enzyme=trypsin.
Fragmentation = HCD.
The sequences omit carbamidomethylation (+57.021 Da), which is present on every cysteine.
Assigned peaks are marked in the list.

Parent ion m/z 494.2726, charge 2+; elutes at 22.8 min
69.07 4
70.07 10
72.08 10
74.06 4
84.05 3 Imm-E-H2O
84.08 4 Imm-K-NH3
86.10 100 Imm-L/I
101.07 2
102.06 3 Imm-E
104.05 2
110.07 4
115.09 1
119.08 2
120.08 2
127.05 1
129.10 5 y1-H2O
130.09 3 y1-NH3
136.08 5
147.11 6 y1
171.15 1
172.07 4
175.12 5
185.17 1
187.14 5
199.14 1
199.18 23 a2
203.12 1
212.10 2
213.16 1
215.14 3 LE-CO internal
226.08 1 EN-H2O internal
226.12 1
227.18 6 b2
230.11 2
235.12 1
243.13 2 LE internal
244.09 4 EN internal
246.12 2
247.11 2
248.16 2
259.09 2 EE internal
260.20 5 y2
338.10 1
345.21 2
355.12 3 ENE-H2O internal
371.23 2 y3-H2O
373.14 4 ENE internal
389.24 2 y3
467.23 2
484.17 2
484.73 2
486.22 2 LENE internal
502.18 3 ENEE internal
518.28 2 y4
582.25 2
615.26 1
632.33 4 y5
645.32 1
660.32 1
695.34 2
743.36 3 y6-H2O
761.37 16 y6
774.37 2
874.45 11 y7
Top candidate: ILENEELK (prob. 99%)
Modifications: none
Theoretical neutral mass: 986.5284 Da
Explained intensity: 69%
Peptide ends: one end was not made by the enzyme
Residues the ladder does not order: none